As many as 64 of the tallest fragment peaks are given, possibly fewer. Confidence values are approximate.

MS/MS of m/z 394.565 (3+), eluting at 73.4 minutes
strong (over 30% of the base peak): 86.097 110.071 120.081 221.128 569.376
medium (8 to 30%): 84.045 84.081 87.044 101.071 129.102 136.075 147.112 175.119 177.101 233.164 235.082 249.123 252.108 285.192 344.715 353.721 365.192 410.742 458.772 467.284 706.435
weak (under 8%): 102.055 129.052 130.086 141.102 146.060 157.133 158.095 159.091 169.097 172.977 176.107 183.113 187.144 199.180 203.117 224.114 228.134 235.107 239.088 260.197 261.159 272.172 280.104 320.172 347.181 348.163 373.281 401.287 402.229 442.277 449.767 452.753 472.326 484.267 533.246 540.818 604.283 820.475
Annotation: y1 175.119; y3 401.287; y4 472.326; y5 569.376; y5++ 285.192; y6 706.435; y6++ 353.721; y7 820.475; y7++ 410.742; y8++ 467.284; y9++ 540.818; b2 249.123; y1-NH3 158.095; y7-NH3++ 402.229; y8-NH3++ 458.772; a2 221.128; int PA-CO 141.102; int PA 169.097; int NH-CO 224.114; int LN 228.134; int FL-CO 233.164; int NH 252.108; int FL 261.159; int LNH 365.192; imm L/I 86.097; imm H 110.071; imm F 120.081
Leading candidate: TFLNHPALIR 99%
Modified residues: none | Calculated monoisotopic mass: 1180.6717 Da | Cleavages seen: 8 of 9 | Peptide ends: one end was not made by the enzyme

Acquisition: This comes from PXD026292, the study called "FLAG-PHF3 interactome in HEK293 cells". This sample is of Homo sapiens origin. Sample details: strain: HEK293T; material: cells (anti-FLAG immunoprecipitate); time: 48 h after transfection. Protease used: trypsin. Instrument and fragmentation method: Q Exactive, HCD.